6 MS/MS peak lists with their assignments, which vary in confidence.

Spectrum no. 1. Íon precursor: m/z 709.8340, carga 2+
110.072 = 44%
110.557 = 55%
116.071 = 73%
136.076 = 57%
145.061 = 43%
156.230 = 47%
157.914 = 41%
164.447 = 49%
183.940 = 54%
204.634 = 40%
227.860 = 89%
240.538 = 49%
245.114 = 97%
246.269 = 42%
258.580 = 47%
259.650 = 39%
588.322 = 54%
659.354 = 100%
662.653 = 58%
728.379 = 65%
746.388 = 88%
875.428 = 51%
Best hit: [+229.1629]-DVSGASEENGQP (confidence 0.85)
Annotation: y1 = 116.071, b4 = 588.322, b5 = 659.354, b6 = 746.388, b7 = 875.428, b6-H2O = 728.379

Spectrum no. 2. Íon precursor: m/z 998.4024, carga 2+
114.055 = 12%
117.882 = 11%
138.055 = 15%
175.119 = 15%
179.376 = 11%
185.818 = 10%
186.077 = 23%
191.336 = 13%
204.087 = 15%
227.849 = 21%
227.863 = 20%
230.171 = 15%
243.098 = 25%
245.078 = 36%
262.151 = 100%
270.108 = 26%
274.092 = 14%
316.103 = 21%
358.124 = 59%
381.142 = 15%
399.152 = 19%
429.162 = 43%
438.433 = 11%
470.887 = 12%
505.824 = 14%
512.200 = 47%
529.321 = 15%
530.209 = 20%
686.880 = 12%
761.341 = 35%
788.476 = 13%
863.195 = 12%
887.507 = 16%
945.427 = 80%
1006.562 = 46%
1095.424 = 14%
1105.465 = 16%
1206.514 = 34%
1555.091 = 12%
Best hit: [+42.0106]-AEDATMETC[+57.0215]PSPETGDSR (confidence 0.98)
Annotation: y1 = 175.119, y2 = 262.151, y7 = 761.341, y9 = 945.427, y10 = 1105.465, y11 = 1206.514, b1 = 114.055, b2 = 243.098, b3 = 358.124, b4 = 429.162, b5 = 530.209, b5-H2O = 512.200, int. ED = 245.078

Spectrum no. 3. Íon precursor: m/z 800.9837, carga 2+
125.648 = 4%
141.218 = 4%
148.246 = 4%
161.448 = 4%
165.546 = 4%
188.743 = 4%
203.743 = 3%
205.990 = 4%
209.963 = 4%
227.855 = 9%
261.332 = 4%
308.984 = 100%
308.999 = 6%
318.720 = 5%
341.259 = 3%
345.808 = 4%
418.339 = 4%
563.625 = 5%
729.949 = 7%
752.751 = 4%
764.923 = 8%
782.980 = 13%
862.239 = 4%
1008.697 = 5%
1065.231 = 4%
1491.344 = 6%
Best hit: no reliable match

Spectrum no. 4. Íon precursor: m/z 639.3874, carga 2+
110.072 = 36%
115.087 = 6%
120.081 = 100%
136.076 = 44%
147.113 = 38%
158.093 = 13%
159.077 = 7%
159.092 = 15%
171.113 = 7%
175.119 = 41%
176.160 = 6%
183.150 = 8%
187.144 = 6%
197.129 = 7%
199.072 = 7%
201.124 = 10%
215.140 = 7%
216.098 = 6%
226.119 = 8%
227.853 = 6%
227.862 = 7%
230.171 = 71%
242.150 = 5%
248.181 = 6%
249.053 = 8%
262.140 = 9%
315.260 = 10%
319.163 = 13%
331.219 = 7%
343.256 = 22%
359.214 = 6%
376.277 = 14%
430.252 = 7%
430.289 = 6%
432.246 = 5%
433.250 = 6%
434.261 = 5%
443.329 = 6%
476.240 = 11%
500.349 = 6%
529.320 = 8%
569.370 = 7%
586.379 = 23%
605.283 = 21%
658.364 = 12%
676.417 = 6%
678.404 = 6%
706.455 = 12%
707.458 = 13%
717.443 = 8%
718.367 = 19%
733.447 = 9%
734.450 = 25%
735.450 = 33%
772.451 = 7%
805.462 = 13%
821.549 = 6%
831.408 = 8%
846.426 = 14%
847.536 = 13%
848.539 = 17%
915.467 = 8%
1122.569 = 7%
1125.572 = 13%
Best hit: none found

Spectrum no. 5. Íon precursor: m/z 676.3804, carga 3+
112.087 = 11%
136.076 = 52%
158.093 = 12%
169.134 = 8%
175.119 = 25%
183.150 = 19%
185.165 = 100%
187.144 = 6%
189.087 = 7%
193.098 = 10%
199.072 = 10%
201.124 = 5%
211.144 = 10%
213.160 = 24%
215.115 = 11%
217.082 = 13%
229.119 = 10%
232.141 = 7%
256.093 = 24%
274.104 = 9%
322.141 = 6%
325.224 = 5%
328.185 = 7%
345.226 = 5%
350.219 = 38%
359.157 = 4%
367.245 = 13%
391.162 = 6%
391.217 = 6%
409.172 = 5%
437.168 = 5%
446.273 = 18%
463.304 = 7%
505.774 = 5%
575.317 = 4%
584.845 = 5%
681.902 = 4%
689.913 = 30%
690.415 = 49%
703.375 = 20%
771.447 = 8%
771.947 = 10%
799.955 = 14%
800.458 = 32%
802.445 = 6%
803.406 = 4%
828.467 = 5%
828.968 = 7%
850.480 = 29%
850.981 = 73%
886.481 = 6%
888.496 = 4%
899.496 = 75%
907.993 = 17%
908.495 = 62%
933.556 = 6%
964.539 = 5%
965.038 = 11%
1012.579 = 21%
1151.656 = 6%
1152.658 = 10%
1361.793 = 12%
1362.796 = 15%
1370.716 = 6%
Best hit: not identified

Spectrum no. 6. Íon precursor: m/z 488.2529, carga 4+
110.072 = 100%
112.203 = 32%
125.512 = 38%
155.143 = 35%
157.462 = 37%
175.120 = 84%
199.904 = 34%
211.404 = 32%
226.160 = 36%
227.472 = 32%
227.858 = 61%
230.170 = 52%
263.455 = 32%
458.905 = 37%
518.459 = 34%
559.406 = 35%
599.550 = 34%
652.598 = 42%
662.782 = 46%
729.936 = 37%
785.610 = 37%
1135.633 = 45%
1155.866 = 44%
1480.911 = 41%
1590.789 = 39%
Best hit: no peptide assigned

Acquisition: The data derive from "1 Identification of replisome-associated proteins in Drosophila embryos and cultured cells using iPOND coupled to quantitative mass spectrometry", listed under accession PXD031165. In terms of species, the sample is from Drosophila melanogaster. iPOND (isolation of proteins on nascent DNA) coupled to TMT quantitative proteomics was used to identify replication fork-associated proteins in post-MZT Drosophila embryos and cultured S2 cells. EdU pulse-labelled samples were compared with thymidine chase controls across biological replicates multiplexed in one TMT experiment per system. Conditions of this sample: extract: iPOND streptavidin pull-down of EdU-labelled nascent chromatin; multiplexed conditions: EdU pulse and thymidine chase replicates. For digestion, trypsin was used. The fragmentation method was HCD.